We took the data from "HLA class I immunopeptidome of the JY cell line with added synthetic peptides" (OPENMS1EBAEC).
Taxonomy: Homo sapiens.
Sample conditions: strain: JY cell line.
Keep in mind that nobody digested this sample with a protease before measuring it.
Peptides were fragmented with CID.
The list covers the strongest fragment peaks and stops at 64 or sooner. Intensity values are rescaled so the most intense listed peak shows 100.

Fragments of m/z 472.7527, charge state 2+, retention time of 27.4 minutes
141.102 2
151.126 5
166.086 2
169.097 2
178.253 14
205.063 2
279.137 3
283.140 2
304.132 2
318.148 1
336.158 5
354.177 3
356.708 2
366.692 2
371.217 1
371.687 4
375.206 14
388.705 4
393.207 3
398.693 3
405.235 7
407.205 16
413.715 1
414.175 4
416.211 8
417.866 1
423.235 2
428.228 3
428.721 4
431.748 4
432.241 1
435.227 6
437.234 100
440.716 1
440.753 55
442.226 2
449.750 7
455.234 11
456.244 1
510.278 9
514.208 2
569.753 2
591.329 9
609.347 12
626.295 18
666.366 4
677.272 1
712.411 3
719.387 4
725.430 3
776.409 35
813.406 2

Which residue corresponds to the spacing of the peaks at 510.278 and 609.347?
gap=99.069; residue=valine (V); residue mass=99.068

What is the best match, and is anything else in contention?
APGQRVGM[Oxidation]L (very high)

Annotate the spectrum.
437.234 (y8++), 440.753 (prec-CH4SO++), 776.409 (y7), 407.205 (b8++), 609.347 (b6), 510.278 (b5), 591.329 (y5), 405.235 (y8-CH4SO++), 435.227 (y4), 336.158 (y3), 388.705 (y7++), 666.366 (b7), 719.387 (y6), 428.721 (y8-NH3++), 398.693 (b8-NH3++), 712.411 (y7-CH4SO), 354.177 (b4), 279.137 (y2), 356.708 (y7-CH4SO++), 205.063 (internal GM[Oxidation]), 169.097 (b2), 141.102 (a2), 283.140 (internal PGQ), 813.406 (b8), 304.132 (internal VGM[Oxidation]), 318.148 (y3-H2O)

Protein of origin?
Sterol regulatory element-binding protein 1 (SREBF1, P36956), residues 1104 to 1112.

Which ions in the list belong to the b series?
b2, b4, b5, b6, b7 and b8.

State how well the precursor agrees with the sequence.
The mass error is -0.1 ppm, as the calculated m/z is 472.7527.

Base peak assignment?
The peak at m/z 437.234 comes from y8++, that is, the last 8 residues (PGQRVGML), charge 2+.